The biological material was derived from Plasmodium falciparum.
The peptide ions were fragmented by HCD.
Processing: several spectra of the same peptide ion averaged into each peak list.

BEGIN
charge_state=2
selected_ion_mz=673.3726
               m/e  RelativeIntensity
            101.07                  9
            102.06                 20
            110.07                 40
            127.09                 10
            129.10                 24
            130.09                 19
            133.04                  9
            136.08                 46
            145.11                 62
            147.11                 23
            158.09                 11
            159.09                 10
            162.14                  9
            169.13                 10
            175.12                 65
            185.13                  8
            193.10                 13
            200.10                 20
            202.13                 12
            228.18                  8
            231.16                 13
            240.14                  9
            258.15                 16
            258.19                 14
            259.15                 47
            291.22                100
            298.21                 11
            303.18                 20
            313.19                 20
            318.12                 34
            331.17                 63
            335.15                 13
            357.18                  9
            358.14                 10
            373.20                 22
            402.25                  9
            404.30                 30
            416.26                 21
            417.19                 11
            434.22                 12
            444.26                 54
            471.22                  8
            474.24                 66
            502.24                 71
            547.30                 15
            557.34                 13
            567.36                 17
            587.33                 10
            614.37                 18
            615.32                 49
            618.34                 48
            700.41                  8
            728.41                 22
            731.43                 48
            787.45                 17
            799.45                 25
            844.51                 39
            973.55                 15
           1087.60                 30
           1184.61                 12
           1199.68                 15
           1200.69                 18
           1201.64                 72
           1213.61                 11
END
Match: (itraq4)-NNELIALVC(cam)R, 99%
Theoretical neutral mass: 1344.7306 Da; Explained intensity: 49%; Order taken from the database: none
Explained peaks:
102.06: imm E
133.04: imm C(cam)
145.11: intact tag
158.09: y_1-NH3
175.12: y_1
185.13: int(IA)
231.16: a_1
259.15: b_1
298.21: int(LIA)
318.12: y_2-NH3
335.15: y_2
357.18: int(NEL)
373.20: b_2
417.19: y_3-NH3
434.22: y_3
474.24: a_3
502.24: b_3
547.30: y_4
587.33: a_4
615.32: b_4
618.34: y_5
700.41: a_5
728.41: b_5
731.43: y_6
799.45: b_6
844.51: y_7
973.55: y_8
1087.60: y_9